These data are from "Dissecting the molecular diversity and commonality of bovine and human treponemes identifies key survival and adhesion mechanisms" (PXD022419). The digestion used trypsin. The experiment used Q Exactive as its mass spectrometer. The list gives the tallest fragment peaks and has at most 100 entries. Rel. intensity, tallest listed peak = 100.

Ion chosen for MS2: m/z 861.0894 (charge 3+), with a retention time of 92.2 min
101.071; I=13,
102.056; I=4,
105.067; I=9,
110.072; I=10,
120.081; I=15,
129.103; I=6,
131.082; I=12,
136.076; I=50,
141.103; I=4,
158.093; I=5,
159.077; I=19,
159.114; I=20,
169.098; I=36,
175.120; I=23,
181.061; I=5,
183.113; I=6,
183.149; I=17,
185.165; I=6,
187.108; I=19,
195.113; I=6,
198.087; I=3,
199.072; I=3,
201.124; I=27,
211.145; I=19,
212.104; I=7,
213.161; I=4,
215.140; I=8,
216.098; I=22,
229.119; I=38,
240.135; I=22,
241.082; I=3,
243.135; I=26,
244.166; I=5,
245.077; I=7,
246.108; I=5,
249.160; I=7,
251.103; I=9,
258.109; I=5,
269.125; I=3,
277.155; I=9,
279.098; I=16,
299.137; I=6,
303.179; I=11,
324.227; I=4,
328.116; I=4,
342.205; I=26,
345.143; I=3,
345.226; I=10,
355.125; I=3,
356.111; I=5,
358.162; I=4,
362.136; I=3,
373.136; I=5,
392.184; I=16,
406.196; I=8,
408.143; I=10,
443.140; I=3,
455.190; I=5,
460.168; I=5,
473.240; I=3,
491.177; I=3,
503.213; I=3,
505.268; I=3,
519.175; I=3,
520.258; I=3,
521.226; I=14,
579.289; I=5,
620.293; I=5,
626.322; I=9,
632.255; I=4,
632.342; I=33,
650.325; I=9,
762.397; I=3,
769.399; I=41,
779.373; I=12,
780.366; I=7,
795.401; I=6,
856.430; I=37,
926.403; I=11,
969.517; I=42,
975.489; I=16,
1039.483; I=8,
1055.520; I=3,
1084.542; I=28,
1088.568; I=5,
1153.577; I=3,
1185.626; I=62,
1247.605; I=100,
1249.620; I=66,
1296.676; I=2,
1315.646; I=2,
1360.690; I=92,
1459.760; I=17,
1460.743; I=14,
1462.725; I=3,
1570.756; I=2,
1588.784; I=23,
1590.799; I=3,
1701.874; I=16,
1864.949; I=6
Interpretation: VSASQEDYLEVIYDLSHGTEAVR (almost certain)
PTMs: none; Formula: C112H173N29O41; Calculated monoisotopic mass: 2580.2344 Da; Error: +4.6 ppm; Share of listed intensity explained: 64%; Cleavages seen: 14 of 22; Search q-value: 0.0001; Precursor neutral mass: 2580.246 Da; Order not fixed by the main ion series: V1-S2, A3-Q5, E6-D7, L9-E10, G18-E20, A21-V22
Peak labels: 101.071 (immonium Q), 102.056 (immonium E), 110.072 (immonium H), 131.082 (SA-CO internal), 136.076 (immonium Y), 158.093 (y1-NH3), 159.077 (SA internal), 159.114 (a2), 169.098 (b2-H2O), 175.120 (y1), 183.113 (LS-H2O internal), 185.165 (VI-CO internal), 187.108 (b2), 198.087 (SQ-H2O internal), 201.124 (LS internal), 213.161 (VI internal), 215.140 (LE-CO internal), 216.098 (SQ internal), 240.135 (b3-H2O), 243.135 (LE internal), 245.077 (ED internal), 246.108 (SAS internal), 249.160 (YL-CO internal), 251.103 (DY-CO internal), 258.109 (QE internal), 277.155 (YL internal), 279.098 (DY internal), 345.143 (SQE internal), 345.226 (y3), 355.125 (QED-H2O internal), 373.136 (QED internal), 392.184 (DYL internal), 406.196 (YLE internal), 408.143 (EDY internal), 460.168 (SQED internal), 473.240 (b5), 505.268 (YLEV internal), 521.226 (EDYL internal), 632.342 (y6), 769.399 (y7), 856.430 (y8), 969.517 (y9), 1084.542 (y10), 1247.605 (y11), 1360.690 (y12), 1459.760 (y13), 1701.874 (y15), 1864.949 (y16)
Another precursor seems to contribute: IDIEPLLM[Oxidation]EAFEQR (2+), giving 229.119 (b2), 303.179 (y2), 342.205 (b3), 579.289 (y4), 650.325 (y5), 779.373 (y6), 926.403 (y7)